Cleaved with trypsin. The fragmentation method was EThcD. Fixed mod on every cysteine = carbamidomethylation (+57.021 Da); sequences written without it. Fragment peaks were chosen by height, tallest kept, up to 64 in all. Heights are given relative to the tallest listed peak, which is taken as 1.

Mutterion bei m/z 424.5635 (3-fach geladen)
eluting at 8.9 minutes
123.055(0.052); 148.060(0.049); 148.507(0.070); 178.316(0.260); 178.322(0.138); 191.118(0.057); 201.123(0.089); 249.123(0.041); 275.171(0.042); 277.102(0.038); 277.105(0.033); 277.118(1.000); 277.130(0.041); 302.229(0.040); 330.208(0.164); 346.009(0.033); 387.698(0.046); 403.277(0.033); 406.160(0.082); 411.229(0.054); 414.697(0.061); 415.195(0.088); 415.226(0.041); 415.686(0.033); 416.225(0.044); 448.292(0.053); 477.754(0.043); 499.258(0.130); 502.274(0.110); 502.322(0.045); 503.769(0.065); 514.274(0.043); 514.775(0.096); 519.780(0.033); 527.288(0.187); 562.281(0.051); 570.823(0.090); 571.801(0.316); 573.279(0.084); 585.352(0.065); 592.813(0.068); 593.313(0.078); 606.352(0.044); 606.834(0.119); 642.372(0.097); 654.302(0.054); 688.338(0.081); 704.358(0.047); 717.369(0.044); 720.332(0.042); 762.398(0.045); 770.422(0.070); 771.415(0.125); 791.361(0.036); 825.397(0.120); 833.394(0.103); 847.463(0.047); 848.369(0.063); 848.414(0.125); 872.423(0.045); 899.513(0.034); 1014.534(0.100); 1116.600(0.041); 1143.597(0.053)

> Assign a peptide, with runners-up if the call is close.
AFVLHGEKDQK, very strong

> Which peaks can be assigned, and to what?
275.17 = y2 | 704.36 = y6 | 477.75 = y8^2+ | 527.29 = y9^2+ | 502.27 = z4 | 688.34 = z6 | 825.40 = z7 | 592.81 = z10^2+ | 499.26 = b9^2+ | 448.29 = c4 | 585.35 = c5 | 642.37 = c6 | 771.42 = c7 | 899.51 = c8 | 1014.53 = c9 | 571.80 = c10^2+ | 191.12 = a2 | 593.31 = z10^2+ 13C

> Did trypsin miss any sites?
The sequence shows 1: after K8.

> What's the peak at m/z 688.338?
It is z6 at m/z 688.338: the last 6 residues (GEKDQK), charge 1+.

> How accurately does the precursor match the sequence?
The m/z calculates to 424.5629, so the error is +1.3 ppm.